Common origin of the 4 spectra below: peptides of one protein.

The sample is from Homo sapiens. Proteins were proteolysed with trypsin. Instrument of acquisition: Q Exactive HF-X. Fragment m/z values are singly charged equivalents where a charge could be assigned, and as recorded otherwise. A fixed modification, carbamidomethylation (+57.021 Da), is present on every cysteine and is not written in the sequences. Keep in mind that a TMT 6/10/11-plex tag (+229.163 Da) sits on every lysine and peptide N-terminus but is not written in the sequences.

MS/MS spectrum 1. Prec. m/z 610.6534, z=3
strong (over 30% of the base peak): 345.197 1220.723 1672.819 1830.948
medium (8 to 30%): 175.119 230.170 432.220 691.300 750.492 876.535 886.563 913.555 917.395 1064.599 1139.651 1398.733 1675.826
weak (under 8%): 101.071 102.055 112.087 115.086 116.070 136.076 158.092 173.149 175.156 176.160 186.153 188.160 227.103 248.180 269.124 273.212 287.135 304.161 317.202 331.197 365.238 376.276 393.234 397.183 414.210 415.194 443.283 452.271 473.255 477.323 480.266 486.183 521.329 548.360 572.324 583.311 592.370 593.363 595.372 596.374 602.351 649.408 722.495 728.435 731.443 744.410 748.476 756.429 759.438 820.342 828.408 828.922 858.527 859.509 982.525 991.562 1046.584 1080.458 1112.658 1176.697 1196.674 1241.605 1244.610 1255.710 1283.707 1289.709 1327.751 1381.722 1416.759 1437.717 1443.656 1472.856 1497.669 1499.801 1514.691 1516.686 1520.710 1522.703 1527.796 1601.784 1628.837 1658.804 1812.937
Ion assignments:
175.119 y1
304.161 y2
432.220 y3
691.300 y6
820.342 y7
917.395 y8
1080.458 y9
1437.717 y10
393.234 b1
750.492 b2
913.555 b3
1139.651 b5
1196.674 b6
1283.707 b7
1398.733 b8
158.092 y1-NH3
287.135 y2-NH3
414.210 y3-H2O
415.194 y3-NH3
365.238 a1
722.495 a2
1255.710 a7
486.183 internal PEGSD
101.071 imm. Q
102.055 imm. E
112.087 imm. R-NH3
136.076 imm. Y
230.170 tag ion
Ranking:
1) YKYPEGSDQER (confidence 0.99)

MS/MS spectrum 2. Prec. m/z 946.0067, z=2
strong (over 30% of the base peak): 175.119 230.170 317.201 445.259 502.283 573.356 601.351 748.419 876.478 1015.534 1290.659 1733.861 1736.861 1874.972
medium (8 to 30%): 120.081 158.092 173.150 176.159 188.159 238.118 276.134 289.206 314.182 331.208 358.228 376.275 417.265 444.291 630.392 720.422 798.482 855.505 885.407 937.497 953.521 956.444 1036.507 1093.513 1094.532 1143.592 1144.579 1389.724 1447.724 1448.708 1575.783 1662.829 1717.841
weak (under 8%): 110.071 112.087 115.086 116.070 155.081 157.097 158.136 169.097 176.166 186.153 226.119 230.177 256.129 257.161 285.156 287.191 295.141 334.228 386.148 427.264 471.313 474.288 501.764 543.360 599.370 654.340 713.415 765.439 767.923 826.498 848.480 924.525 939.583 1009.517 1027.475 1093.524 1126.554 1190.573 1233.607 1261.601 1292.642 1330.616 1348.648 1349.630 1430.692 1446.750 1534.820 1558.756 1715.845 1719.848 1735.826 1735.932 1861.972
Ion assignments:
175.119 y1
331.208 y3
444.291 y4
543.360 y5
630.392 y6
798.482 y8
855.505 y9
1015.534 y10
1143.592 y11
1290.659 y12
1389.724 y13
1446.750 y14
317.201 b1
445.259 b2
502.283 b3
601.351 b4
748.419 b5
876.478 b6
1036.507 b7
1093.524 b8
1190.573 b9
1348.648 b11
1447.724 b12
158.092 y1-NH3
257.161 y2-NH3
314.182 y3-NH3
427.264 y4-NH3
1430.692 b12-NH3
289.206 a1
417.265 a2
474.288 a3
573.356 a4
720.422 a5
848.480 a6
937.497 parent-NH3²⁺
155.081 internal GP
157.097 internal GV
169.097 internal PA
226.119 internal GPA
238.118 internal PAS-H2O
256.129 internal PAS
276.134 internal FQ
285.156 internal QGV
386.148 internal CGPA
112.087 imm. R-NH3
120.081 imm. F
230.170 tag ion
Ranking:
1) SQGVFQCGPASVIGVR (confidence 0.99)

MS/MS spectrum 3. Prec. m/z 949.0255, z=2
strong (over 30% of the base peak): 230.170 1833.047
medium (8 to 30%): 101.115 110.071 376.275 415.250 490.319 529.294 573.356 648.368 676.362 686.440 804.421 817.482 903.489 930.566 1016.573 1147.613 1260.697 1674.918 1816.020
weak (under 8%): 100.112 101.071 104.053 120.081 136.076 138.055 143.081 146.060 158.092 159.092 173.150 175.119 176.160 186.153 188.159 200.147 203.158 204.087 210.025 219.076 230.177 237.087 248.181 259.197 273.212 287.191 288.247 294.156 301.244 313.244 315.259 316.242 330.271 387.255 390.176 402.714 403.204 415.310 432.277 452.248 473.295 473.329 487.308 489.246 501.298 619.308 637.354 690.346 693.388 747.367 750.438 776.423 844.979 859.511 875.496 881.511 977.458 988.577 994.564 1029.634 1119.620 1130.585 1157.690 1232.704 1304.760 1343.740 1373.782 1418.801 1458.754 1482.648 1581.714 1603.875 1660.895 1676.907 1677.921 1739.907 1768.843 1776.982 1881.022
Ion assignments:
376.275 y1
490.319 y2
637.354 y3
750.438 y4
994.564 y6
287.191 b1
415.250 b2
529.294 b3
676.362 b4
804.421 b5
903.489 b6
1016.573 b7
1147.613 b8
1260.697 b9
473.295 y2-NH3
573.356 y3-CH4SO
686.440 y4-CH4SO
817.482 y5-CH4SO
930.566 y6-CH4SO
1029.634 y7-CH4SO
1157.690 y8-CH4SO
1304.760 y9-CH4SO
1418.801 y10-CH4SO
1130.585 b8-NH3
1343.740 b10-CH4SO
259.197 a1
387.255 a2
501.298 a3
648.368 a4
776.423 a5
875.496 a6
988.577 a7
1119.620 a8
1232.704 a9
390.176 internal QNF
489.246 internal NFQV
101.071 imm. Q
104.053 imm. M
120.081 imm. F
230.170 tag ion
Ranking:
1) GQNFQVLMIM[Oxidation]NK (confidence 0.99)

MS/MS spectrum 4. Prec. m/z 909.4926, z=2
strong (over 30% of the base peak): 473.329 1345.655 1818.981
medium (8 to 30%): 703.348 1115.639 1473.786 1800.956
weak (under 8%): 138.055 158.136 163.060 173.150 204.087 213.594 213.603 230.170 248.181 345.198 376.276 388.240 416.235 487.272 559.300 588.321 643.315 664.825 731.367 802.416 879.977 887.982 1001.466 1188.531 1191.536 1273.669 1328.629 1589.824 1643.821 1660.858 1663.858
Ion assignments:
376.276 y1
473.329 y2
1115.639 y8
1473.786 y12
345.198 b1
416.235 b2
487.272 b3
588.321 b4
703.348 b5
802.416 b6
1345.655 b11
1328.629 b11-NH3
664.825 b11-NH3²⁺
388.240 a2
230.170 tag ion
Ranking:
1) DAATDVASRNDPK (confidence 0.99)

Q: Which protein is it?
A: Protein-glutamine gamma-glutamyltransferase E (TGM3, Q08188).

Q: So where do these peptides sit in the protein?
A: GQNFQVLMIMNK (35-46), DAATDVASRNDPK (202-214), SQGVFQCGPASVIGVR (361-376), YKYPEGSDQER (440-450).

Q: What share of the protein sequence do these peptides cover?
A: The peptides include 52 of the 693 residues of the protein (8%).